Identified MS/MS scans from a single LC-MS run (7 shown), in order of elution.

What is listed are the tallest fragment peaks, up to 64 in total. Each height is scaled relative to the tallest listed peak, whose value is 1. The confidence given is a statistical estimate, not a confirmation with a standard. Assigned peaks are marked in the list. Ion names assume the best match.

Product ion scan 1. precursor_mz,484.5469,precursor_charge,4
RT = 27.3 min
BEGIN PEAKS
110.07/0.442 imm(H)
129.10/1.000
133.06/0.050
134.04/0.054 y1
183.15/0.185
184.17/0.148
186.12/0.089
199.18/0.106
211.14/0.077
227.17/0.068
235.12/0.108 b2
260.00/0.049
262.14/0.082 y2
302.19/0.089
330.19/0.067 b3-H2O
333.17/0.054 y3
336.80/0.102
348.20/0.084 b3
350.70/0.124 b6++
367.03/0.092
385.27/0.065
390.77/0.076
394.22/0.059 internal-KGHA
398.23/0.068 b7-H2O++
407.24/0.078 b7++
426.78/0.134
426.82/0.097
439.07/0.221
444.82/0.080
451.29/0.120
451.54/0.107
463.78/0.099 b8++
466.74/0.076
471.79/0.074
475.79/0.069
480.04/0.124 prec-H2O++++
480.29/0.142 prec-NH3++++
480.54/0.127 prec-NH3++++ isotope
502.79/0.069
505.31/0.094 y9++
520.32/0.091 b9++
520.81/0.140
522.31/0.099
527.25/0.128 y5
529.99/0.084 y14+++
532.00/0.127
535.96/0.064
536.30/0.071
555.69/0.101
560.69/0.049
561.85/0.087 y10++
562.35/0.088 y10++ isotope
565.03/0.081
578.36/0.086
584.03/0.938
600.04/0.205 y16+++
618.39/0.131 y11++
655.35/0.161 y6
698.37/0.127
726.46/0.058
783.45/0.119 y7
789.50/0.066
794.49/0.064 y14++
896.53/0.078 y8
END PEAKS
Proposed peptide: HPLHSKIIIIKKGHAKD, probability 0.99
Chemical formula: C89H151N27O21
Precursor error: +0.4 ppm

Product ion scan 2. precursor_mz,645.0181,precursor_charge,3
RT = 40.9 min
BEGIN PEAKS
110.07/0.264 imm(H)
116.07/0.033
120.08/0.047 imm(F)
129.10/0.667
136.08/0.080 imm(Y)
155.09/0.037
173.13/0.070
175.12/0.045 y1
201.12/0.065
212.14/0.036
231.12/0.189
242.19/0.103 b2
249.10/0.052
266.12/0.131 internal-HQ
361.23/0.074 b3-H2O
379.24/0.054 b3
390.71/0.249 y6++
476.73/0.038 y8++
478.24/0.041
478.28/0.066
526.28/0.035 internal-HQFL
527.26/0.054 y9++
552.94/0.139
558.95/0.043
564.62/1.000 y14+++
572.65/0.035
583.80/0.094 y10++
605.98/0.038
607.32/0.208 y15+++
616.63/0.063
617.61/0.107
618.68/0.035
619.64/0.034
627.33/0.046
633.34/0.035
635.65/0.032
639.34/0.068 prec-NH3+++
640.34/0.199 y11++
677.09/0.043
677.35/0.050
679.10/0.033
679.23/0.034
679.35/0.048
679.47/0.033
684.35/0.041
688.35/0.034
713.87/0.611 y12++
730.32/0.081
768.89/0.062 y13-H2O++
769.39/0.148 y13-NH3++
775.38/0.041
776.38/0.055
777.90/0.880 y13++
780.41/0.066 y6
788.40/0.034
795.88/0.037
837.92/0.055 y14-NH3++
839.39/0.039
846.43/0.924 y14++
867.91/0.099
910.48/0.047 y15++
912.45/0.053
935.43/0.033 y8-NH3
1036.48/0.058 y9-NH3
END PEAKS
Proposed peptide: IKHQFLLTGDTQGRYR, probability 0.99
Chemical formula: C86H137N27O24
Precursor error: -0.3 ppm

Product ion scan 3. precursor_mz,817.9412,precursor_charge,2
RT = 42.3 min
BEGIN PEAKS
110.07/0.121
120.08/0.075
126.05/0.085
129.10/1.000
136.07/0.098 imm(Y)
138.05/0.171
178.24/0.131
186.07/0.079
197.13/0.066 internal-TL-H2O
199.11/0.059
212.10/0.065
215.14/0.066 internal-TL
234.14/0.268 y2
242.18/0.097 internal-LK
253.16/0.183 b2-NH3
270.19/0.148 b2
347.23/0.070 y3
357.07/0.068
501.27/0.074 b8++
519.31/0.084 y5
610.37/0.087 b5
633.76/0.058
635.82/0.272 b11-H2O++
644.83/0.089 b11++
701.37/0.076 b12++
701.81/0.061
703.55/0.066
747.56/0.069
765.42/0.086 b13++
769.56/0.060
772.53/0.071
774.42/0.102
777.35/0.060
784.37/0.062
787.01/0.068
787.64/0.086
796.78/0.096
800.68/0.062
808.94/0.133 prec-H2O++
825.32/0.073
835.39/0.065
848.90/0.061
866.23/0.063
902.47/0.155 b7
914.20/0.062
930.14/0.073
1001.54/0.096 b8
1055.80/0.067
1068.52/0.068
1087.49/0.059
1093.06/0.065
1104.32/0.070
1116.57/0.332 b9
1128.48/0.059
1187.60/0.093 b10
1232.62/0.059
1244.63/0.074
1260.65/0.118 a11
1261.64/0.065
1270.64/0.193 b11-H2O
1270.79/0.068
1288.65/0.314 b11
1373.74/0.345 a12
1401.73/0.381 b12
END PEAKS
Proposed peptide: LRPKDYEVDATLKS, probability 0.99
Chemical formula: C72H119N19O24
Precursor error: +0.2 ppm

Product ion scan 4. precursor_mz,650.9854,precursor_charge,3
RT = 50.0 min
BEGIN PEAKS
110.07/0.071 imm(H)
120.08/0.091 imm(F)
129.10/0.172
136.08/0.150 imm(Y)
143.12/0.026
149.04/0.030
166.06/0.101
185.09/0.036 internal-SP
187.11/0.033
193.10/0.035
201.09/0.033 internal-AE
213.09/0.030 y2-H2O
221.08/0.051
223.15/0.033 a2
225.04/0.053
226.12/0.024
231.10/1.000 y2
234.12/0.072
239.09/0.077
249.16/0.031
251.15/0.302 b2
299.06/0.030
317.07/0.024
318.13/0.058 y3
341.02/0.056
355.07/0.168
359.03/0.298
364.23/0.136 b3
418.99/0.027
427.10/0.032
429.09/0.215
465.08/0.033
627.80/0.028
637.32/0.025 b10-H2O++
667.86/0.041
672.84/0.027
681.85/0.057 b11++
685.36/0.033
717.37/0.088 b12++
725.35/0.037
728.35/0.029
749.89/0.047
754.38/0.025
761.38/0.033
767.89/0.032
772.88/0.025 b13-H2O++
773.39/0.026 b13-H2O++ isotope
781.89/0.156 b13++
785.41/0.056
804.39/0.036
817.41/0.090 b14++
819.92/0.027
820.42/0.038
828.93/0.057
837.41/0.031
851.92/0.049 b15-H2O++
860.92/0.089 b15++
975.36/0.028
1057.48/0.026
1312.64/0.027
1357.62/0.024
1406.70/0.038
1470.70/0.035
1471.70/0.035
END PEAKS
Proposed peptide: IHLAKRFYDM(ox)AAEASPD, probability 0.90
Chemical formula: C86H131N23O27S
Precursor error: +2.0 ppm

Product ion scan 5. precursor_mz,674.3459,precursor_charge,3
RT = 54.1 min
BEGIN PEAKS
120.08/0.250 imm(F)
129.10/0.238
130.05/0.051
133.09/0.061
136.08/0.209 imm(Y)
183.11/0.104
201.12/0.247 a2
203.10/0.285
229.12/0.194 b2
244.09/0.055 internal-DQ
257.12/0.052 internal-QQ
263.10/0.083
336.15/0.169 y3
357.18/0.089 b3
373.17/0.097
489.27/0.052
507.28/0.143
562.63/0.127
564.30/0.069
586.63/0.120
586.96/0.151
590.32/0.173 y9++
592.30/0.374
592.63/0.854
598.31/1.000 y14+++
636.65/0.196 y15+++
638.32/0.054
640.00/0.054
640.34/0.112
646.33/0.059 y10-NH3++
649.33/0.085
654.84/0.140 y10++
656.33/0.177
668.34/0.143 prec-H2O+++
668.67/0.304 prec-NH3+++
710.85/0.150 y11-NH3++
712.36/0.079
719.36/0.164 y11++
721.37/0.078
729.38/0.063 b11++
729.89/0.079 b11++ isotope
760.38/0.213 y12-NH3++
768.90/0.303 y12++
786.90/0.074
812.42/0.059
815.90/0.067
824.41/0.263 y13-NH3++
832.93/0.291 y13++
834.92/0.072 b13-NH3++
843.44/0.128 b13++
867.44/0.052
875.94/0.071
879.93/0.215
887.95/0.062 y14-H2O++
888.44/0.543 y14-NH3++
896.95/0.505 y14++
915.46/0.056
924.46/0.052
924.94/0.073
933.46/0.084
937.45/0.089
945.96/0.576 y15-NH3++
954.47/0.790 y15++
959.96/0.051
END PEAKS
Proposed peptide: LDQQVEEFRRRVEPYG, probability 0.99
Chemical formula: C88H137N27O28
Precursor error: +1.6 ppm

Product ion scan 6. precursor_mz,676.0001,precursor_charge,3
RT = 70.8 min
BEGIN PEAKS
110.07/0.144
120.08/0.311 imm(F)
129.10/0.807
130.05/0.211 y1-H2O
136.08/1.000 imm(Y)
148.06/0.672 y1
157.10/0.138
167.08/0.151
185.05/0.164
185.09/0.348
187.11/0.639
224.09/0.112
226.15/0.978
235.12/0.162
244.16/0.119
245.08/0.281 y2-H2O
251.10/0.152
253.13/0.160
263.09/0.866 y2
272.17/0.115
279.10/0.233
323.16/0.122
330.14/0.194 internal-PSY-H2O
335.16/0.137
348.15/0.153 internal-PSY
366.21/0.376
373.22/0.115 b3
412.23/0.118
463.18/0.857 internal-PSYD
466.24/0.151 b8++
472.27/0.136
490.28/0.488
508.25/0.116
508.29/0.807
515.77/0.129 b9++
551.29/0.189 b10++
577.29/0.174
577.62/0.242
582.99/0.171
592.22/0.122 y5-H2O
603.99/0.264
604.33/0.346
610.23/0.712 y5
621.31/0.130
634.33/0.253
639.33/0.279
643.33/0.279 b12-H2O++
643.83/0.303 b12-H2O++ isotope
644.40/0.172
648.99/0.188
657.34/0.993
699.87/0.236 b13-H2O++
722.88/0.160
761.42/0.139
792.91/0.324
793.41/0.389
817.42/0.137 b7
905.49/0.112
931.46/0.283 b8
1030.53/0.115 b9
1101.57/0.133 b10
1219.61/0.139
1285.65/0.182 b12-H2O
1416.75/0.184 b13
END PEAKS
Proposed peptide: FPKPPSYNVATTLPSYDE, probability 0.90
Chemical formula: C94H136N20O30
Precursor error: +2.6 ppm

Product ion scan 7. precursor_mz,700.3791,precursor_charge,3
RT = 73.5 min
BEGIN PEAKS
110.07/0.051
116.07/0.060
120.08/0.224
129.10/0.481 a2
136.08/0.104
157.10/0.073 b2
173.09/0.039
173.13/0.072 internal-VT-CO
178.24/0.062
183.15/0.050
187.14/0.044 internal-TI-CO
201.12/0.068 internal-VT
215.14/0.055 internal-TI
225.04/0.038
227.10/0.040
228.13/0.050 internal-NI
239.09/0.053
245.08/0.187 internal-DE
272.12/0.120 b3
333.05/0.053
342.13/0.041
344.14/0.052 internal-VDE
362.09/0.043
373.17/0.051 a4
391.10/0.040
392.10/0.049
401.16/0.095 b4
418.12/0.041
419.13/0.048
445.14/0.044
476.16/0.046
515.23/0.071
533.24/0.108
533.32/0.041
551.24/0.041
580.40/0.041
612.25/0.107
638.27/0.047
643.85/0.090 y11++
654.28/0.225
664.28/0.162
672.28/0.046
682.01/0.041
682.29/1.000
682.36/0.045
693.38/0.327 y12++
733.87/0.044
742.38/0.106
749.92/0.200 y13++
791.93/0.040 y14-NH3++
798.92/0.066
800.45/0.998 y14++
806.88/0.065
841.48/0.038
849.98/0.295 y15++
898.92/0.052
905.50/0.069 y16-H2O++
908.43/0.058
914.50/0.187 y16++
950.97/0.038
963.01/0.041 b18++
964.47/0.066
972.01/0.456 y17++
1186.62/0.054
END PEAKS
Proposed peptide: GVDEVTIVNILTNRSNAQR, probability 0.90
Chemical formula: C87H151N29O31
Precursor error: +1.1 ppm

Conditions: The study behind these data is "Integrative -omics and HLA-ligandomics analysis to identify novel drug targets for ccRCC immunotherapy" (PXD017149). Taxon: Homo sapiens. Experimental condition: material: tumor tissue; clinical group: clear cell renal cell carcinoma; extract: HLA class II peptides (Tü39 and L243 immunoprecipitation). Enzyme field: none; sample not digested. Fragmentation: HCD; instrument: LTQ Orbitrap.